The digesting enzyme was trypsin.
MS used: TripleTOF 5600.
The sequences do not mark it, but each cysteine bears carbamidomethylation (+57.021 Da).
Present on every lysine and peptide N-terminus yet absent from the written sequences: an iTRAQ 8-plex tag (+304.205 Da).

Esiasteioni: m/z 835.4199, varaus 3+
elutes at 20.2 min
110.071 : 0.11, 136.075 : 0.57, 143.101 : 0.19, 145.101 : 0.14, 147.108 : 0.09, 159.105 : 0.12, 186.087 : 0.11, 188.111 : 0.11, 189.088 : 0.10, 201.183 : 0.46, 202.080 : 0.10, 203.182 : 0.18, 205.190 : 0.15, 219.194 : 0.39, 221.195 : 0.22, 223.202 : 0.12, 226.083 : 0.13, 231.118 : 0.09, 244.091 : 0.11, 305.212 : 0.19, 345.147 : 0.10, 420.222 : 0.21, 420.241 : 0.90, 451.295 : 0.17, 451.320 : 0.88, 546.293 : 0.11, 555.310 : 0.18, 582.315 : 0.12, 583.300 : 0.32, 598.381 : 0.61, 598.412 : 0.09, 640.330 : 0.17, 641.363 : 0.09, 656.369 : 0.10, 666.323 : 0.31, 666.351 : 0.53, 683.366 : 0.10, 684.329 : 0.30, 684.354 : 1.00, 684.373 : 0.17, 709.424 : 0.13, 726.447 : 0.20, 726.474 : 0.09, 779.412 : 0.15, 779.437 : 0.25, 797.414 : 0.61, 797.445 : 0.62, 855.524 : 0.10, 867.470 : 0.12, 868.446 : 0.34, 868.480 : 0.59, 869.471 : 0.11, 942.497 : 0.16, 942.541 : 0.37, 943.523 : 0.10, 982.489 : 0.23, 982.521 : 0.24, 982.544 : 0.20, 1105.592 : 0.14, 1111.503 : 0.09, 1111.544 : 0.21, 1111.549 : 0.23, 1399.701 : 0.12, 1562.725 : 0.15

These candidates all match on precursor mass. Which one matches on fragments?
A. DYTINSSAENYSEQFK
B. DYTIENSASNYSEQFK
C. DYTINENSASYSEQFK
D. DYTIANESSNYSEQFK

Option D, DYTIANESSNYSEQFK. For the b and y ions, the match counts are 9 for A, 9 for B, 9 for C and 12 for D.

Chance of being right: 0.99
Interpreted peaks:
mz,ion
451.320,y1+
598.381,y2+
726.447,y3+
1105.592,y6+
420.241,b1+
583.300,b2+
684.354,b3+
797.445,b4+
868.480,b5+
982.521,b6+
1111.549,b7+
1562.725,b11+
709.424,y3-NH3+
666.351,b3-H2O+
779.412,b4-H2O+
555.310,a2+
186.087,int AN
136.075,imm(Y)
305.212,intact tag